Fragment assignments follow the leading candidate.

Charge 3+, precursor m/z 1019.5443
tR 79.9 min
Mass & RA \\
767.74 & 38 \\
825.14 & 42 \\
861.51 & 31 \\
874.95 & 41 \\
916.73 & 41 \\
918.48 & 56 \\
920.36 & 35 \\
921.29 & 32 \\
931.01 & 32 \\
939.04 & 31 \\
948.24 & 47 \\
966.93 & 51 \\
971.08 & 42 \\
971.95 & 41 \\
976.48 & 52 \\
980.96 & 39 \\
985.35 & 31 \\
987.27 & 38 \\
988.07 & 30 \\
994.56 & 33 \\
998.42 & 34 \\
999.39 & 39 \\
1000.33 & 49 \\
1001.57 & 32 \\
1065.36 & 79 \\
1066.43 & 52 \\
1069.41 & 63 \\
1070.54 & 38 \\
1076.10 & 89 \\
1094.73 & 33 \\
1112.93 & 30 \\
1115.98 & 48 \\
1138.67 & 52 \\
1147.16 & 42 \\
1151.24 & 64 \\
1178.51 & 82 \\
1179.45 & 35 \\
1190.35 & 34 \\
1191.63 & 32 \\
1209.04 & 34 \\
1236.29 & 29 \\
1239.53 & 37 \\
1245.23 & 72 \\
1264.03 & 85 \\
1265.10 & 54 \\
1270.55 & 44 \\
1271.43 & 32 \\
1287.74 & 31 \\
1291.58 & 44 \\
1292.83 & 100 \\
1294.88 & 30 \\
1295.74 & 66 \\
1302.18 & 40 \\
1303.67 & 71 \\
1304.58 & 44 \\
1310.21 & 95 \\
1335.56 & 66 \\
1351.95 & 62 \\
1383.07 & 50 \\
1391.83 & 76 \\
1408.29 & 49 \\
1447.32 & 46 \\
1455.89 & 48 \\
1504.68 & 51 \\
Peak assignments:
1310.21,b24 2+
1178.51,y9
1065.36,y8
1391.83,b25 2+
1351.95,y24 2+
918.48,y7
1066.43,y8 isotope
1138.67,b21 2+
1504.68,y13
1408.29,y25 2+
1455.89,b26 2+
1291.58,y10
1239.53,b11
1179.45,y9 isotope
1209.04,y21 2+
1236.29,y22-NH3 2+
Best match: QLLLTADDRVNPCIGGVILFHETLYQK
How sure: high
Modified residues: none; Chemical formula: C138H222N36O40S; Mass error: -1.8 ppm; Matched intensity: 29%; Residues whose order the peaks leave open: Q1-L2, L4-A6, D7-N11, P12-I14, G15-V17, E22-L24

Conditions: Peptides were generated by digestion with trypsin. Fragmentation | CID. Fragment m/z values are accurate only to about 0.5.